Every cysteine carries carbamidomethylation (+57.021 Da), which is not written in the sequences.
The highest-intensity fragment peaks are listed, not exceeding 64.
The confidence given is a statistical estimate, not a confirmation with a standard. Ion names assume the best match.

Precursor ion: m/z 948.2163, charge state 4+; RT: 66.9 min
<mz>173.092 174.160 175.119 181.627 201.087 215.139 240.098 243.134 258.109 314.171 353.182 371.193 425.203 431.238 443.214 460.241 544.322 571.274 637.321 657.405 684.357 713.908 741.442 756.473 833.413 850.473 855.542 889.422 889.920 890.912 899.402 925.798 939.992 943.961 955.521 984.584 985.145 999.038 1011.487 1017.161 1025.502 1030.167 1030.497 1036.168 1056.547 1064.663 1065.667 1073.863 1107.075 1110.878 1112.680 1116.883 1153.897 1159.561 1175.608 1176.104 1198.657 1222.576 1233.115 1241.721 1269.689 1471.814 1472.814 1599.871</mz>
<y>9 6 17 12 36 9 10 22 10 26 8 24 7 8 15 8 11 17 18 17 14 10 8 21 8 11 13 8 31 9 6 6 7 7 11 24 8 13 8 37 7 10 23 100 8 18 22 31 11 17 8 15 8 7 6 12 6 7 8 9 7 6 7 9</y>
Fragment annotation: 1036.17 (y27 3+), 1017.16 (y26 3+), 201.09 (b2), 1073.86 (y28 3+), 314.17 (b3), 371.19 (int LEQ), 984.58 (y8), 243.13 (int EL), 756.47 (y6), 657.41 (y5), 175.12 (y1), 571.27 (b5), 443.21 (b4), 684.36 (b6), 999.04 (y17 2+), 855.54 (y7), 1176.10 (y20 2+ isotope), 955.52 (y16 2+), 544.32 (y4), 1107.08 (y19 2+), 240.10 (int EQ-H2O), 258.11 (int EQ), 1599.87 (y13), 173.09 (a2), 1241.72 (y10), 215.14 (int EL-CO), 431.24 (y3), 1112.68 (y9), 1056.55 (y18 2+), 353.18 (int LEQ-H2O), 1233.12 (y21 2+), 1472.81 (y12 isotope), 1159.56 (y30 3+), 943.96 (precursor-NH3 4+), 425.20 (b4-H2O), 1175.61 (y20 2+), 1471.81 (y12)
ID: AELEQLGPCQAQDHTDSPNVQTEEKEVVLLQQR
Probability correct: 99%
Other candidates: -
Mods: only the fixed ones | Matched intensity: 67% | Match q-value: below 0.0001 | Neutral mass: 3788.836 Da

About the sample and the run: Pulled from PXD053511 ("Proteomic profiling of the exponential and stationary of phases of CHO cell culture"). The sample comes from Cricetulus griseus. Sample conditions: strain: CHO-K1GS (non-antibody producing); material: cell pellet; medium: CD FortiCHO with 4 mM L-glutamine; treatment: cycloheximide before harvest; dose: 100 µg/ml for 5 min; time: 96 h (exponential phase). enzyme=trypsin. Mass spectrometer: Orbitrap Eclipse. Fragmentation method: HCD.